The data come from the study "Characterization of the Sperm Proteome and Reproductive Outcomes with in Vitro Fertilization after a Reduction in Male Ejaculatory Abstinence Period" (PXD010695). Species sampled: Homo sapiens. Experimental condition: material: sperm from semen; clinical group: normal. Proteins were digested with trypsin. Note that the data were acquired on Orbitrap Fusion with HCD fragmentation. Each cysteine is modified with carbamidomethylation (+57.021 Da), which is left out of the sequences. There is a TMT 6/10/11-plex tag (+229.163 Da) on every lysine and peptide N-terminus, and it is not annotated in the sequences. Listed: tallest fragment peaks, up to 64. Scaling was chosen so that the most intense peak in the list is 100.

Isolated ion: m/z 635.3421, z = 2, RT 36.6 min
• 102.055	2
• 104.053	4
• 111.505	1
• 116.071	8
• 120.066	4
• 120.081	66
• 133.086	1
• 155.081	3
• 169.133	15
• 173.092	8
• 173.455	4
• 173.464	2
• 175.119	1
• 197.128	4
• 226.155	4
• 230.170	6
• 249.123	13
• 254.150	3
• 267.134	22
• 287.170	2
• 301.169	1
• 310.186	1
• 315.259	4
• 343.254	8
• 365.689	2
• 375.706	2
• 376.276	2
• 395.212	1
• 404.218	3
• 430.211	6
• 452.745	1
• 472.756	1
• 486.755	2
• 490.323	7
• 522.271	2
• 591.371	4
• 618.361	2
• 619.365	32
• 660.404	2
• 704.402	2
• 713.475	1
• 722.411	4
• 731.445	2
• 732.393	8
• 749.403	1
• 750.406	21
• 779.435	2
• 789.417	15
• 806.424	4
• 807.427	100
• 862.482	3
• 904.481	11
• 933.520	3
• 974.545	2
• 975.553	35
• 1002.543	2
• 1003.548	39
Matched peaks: 120.066 y(1), 267.134 y(2), 343.254 b(1), 490.323 b(2), 619.365 b(3), 750.406 b(4), 807.427 b(5), 904.481 b(6), 1003.548 b(7), 102.055 y(1)-H2O, 249.123 y(2)-H2O, 732.393 b(4)-H2O, 789.417 b(5)-H2O, 315.259 a(1), 591.371 a(3), 722.411 a(4), 779.435 a(5), 975.553 a(7), 155.081 internal-GP, 169.133 internal-PV-CO, 197.128 internal-PV, 254.150 internal-GPV, 104.053 Imm-M, 120.081 Imm-F, 230.170 whole tag
Candidates:
1. IFEMGPVFT | 99%
Chemical formula: C58[13C]4H93N10[15N]O15S; Mass error: +1.5 ppm; Bonds covered: 8 of 8; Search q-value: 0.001; Species: Homo sapiens; Observed mass: 1268.670 Da; Peptide ends: one end was not made by the enzyme; Order taken from the database: none